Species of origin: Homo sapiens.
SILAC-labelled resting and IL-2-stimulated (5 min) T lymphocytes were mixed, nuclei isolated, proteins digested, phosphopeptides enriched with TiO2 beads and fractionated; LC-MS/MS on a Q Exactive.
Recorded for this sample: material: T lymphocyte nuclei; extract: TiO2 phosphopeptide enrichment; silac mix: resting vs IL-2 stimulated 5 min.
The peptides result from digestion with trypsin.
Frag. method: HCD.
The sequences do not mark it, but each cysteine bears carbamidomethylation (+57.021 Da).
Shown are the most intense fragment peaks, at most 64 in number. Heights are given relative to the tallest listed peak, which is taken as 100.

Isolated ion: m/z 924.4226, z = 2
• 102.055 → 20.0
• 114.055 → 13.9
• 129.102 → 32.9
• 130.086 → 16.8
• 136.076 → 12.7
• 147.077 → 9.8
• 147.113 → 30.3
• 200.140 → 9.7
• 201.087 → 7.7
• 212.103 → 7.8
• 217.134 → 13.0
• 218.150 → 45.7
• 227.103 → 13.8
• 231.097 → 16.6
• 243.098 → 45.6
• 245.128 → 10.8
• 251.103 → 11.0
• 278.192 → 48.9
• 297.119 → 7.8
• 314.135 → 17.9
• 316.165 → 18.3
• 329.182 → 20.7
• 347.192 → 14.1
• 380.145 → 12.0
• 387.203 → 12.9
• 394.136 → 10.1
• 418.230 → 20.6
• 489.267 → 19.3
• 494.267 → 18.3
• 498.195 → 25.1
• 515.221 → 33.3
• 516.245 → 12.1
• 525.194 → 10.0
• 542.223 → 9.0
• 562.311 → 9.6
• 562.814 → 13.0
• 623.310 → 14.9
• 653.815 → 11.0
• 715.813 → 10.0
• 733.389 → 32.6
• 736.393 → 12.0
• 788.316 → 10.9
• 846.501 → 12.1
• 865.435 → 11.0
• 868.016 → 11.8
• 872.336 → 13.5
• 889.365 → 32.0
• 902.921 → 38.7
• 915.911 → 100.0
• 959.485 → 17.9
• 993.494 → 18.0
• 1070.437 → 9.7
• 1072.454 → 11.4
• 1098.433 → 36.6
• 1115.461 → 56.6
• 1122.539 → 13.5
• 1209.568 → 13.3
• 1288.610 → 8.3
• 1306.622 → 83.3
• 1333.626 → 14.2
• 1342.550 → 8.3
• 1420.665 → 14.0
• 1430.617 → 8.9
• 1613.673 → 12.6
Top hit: (+43.01)-READGSETPEPFAAEAK 99%
Calculated mass: 1846.8333 Da
Backbone bonds with an ion: 9 of 16
Taxon: Homo sapiens
Measured neutral mass: 1846.831 Da
Peak labels:
• 102.055 → 20.0 (E immonium)
• 114.055 → 13.9 (?)
• 129.102 → 32.9 (y1-H2O)
• 130.086 → 16.8 (y1-NH3)
• 136.076 → 12.7 (?)
• 147.077 → 9.8 (?)
• 147.113 → 30.3 (y1)
• 200.140 → 9.7 (y2-H2O)
• 201.087 → 7.7 (int(EA))
• 212.103 → 7.8 (?)
• 217.134 → 13.0 (int(PF-CO))
• 218.150 → 45.7 (y2)
• 227.103 → 13.8 (int(PE))
• 231.097 → 16.6 (int(ET))
• 243.098 → 45.6 (?)
• 245.128 → 10.8 (int(PF))
• 251.103 → 11.0 (?)
• 278.192 → 48.9 (?)
• 297.119 → 7.8 (?)
• 314.135 → 17.9 (?)
• 316.165 → 18.3 (int(PFA))
• 329.182 → 20.7 (y3-H2O)
• 347.192 → 14.1 (y3)
• 380.145 → 12.0 (?)
• 387.203 → 12.9 (int(PFAA))
• 394.136 → 10.1 (?)
• 418.230 → 20.6 (y4)
• 489.267 → 19.3 (y5)
• 494.267 → 18.3 (?)
• 498.195 → 25.1 (b4-NH3)
• 515.221 → 33.3 (b4)
• 516.245 → 12.1 (int(PFAAE))
• 525.194 → 10.0 (?)
• 542.223 → 9.0 (?)
• 562.311 → 9.6 (?)
• 562.814 → 13.0 (?)
• 623.310 → 14.9 (?)
• 653.815 → 11.0 (?)
• 715.813 → 10.0 (b13 2+)
• 733.389 → 32.6 (y7)
• 736.393 → 12.0 (?)
• 788.316 → 10.9 (b7)
• 846.501 → 12.1 (?)
• 865.435 → 11.0 (?)
• 868.016 → 11.8 (?)
• 872.336 → 13.5 (b8-NH3)
• 889.365 → 32.0 (b8)
• 902.921 → 38.7 (?)
• 915.911 → 100.0 (precursor-NH3 2+)
• 959.485 → 17.9 (y9)
• 993.494 → 18.0 (?)
• 1070.437 → 9.7 (?)
• 1072.454 → 11.4 (?)
• 1098.433 → 36.6 (b10-NH3)
• 1115.461 → 56.6 (b10)
• 1122.539 → 13.5 (?)
• 1209.568 → 13.3 (?)
• 1288.610 → 8.3 (?)
• 1306.622 → 83.3 (?)
• 1333.626 → 14.2 (y13)
• 1342.550 → 8.3 (b12-NH3)
• 1420.665 → 14.0 (?)
• 1430.617 → 8.9 (b13)
• 1613.673 → 12.6 (b15-NH3)